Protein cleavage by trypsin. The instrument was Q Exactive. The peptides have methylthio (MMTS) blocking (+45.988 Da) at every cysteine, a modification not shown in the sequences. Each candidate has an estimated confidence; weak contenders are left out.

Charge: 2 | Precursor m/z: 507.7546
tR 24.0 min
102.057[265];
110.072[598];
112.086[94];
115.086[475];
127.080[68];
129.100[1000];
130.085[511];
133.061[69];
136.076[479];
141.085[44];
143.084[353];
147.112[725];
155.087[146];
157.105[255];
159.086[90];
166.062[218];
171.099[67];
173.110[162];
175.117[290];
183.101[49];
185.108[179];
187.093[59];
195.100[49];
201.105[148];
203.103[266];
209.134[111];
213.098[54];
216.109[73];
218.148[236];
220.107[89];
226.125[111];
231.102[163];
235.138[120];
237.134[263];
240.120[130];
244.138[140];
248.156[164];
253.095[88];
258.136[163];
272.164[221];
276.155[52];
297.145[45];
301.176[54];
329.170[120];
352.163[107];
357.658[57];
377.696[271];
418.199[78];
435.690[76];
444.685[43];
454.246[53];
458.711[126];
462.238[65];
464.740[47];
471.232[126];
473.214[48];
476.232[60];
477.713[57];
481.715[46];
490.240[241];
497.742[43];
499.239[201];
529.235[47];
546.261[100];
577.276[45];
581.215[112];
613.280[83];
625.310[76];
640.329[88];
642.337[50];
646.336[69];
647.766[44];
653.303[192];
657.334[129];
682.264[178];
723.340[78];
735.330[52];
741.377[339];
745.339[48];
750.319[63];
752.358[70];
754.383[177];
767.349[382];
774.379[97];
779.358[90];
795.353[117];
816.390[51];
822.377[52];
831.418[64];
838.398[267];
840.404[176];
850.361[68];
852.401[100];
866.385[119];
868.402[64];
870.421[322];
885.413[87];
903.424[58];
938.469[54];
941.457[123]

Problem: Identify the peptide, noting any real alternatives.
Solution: RFGEYNTK
Estimated confidence: fairly high

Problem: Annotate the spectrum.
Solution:
ion	m/z
y1-H2O	129.10
y1	147.11
y1-NH3	130.09
immonium Y	136.08
b6	767.35
b4	490.24
precursor-NH3++	499.24
b5	653.30
y7-H2O	840.40
y2	248.16
immonium R-NH3	112.09
a5	625.31
b7	868.40
b6-NH3	750.32
b4-NH3	473.21

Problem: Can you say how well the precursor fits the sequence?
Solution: Referenced to the computed m/z of 507.7538, the error is +1.6 ppm.